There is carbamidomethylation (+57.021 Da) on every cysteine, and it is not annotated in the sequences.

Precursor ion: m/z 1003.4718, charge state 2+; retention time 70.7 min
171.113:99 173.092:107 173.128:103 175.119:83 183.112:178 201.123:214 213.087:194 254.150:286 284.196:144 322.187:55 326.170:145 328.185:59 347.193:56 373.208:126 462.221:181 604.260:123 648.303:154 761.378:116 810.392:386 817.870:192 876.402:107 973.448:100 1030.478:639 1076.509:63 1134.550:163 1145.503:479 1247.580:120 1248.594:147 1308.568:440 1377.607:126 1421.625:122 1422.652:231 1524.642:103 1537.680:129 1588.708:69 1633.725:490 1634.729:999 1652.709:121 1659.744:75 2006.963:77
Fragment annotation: internal TA at 173.092; a2 at 173.128; y1 at 175.119; b2-H2O at 183.112; b2 at 201.123; internal PD at 213.087; b3-H2O at 254.150; y2 at 322.187; internal PDL at 326.170; b4 at 373.208; internal PDLYN(deam) at 604.260; y7 at 810.392; y8 at 973.448; y9 at 1030.478; y10 at 1145.503; y11 at 1308.568; y14 at 1633.725
Possible sequences:
#1 VTATPDLYN(deam)GYGACSIFR - very strong
Mods: deamidation on N9 | Molecular formula: C89H132N22O29S | Calculated mass: 2004.9251 Da | Explained intensity: 53% | Organism: Sordaria macrospora

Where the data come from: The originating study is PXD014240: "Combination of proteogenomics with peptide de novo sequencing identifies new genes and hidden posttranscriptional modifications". Species of origin: Sordaria macrospora. The sample: strain: R19027 (wild type); genotype: wild type; genome: PRJNA391581; material: mycelium; time: 7 days; medium: BMM liquid medium; method: trypsin digestion, pH 8. enzyme=trypsin.